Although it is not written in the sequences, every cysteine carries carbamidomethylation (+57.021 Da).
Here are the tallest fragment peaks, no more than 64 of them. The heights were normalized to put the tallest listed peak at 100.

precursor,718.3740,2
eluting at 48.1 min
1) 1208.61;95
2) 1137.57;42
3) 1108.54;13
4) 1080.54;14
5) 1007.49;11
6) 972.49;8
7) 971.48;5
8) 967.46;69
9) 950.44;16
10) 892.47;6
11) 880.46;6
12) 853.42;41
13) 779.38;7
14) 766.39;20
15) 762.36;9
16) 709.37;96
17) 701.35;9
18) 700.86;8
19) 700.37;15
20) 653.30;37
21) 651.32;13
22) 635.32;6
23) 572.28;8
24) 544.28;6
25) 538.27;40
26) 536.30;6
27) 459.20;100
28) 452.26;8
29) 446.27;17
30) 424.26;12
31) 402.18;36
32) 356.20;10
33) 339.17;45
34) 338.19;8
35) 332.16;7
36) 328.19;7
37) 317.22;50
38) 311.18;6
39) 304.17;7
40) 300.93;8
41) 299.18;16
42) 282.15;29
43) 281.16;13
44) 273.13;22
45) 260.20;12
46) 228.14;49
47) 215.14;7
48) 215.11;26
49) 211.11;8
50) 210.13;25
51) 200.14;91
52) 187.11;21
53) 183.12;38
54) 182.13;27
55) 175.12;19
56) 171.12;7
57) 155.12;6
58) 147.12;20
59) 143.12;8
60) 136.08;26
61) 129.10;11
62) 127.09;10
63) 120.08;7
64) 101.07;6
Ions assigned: 101.07 -> a_1 | 120.08 -> imm(F) | 143.12 -> int VA-CO | 171.12 -> int VA | 175.12 -> y_1 | 200.14 -> a_2 | 210.13 -> b_2-H2O | 211.11 -> b_2-NH3 | 228.14 -> b_2 | 281.16 -> b_3-H2O | 282.15 -> b_3-NH3 | 299.18 -> b_3 | 304.17 -> y_2 | 338.19 -> b_4-H2O | 339.17 -> b_4-NH3 | 356.20 -> b_4 | 452.26 -> b_5-NH3 | 538.27 -> y_4 | 653.30 -> y_5 | 709.37 -> parent-H2O++ | 766.39 -> y_6 | 853.42 -> y_7 | 880.46 -> b_9-H2O | 950.44 -> y_8-NH3 | 967.46 -> y_8 | 1080.54 -> y_9 | 1137.57 -> y_10 | 1208.61 -> y_11
Candidate: QVAGLNSIDSFER
Estimated probability: 99%
Formula: C61H98N18O22
Calculated monoisotopic mass: 1434.7103 Da
Precursor error: +16.1 ppm
Share of listed intensity explained: 58%
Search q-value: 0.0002
Organism: Brochothrix thermosphacta
Residues whose order the peaks leave open: Q1-V2, S10-F11

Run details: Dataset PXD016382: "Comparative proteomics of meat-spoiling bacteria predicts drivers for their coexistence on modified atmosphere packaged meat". Experimental condition: material: bacterial cells; medium: meat simulation medium; time: exponential growth phase. Proteolysis was carried out with trypsin. The measurements used Q Exactive HF-X as the mass spectrometer and HCD for fragmentation.